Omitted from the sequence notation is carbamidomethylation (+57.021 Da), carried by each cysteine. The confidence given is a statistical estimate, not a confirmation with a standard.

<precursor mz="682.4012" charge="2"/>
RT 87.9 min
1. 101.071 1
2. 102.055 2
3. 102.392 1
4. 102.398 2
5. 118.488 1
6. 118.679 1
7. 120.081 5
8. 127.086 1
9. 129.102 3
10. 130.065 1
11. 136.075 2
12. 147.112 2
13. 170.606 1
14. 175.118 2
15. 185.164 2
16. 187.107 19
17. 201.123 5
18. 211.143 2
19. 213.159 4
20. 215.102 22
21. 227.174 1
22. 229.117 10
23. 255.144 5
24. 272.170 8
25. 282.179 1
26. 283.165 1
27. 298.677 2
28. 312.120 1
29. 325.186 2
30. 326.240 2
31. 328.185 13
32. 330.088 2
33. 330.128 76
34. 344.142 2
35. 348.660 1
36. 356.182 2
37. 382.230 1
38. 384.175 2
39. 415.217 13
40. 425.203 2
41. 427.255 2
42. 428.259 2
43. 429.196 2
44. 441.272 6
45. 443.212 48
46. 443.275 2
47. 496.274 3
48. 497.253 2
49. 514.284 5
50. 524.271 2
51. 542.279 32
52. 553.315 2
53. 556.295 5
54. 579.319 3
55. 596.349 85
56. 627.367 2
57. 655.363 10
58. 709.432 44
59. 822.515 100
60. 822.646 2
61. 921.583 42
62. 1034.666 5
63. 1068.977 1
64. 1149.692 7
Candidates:
#1 DVDLVIIPAGVPR: firm, 99%
Precursor mass error: +0.5 ppm | Order not fixed by the main ion series: D1-V2, P8-A9, G10-V11
Matched peaks:
y1+	175.118
y2+	272.170
y4+	428.259
y6+	596.349
y6++	298.677
y7+	709.432
y8+	822.515
y9+	921.583
y10+	1034.666
y11+	1149.692
b2+	215.102
b3+	330.128
b4+	443.212
b5+	542.279
b6+	655.363
y2-NH3+	255.144
y6-NH3+	579.319
b3-H2O+	312.120
b4-H2O+	425.203
b5-H2O+	524.271
a2+	187.107
a4+	415.217
a5+	514.284
a6+	627.367
internal LV-CO	185.164
internal DL-CO	201.123
internal IP	211.143
internal LV	213.159
internal II	227.174
internal DL	229.117
internal IPA	282.179
internal PAGV	325.186
internal LVI	326.240
internal VDL	328.185
internal VDLV	427.255
internal DLVI	441.272

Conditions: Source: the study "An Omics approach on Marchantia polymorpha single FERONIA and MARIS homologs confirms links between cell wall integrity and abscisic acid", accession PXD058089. The analysed material came from Marchantia polymorpha. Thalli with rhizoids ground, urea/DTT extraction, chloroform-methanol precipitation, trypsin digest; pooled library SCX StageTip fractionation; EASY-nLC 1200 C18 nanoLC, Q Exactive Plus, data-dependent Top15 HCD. Sample conditions: run type: fraction series; material: thallus with rhizoids; pooled conditions: Tak-1, Tak-2, Mpfer-1, Mpmri-1; extract: strong cation exchange fractionation; fraction: SCX fraction 6. The proteins underwent trypsin digestion. Fragment spectra were generated by HCD and measured on Q Exactive Plus.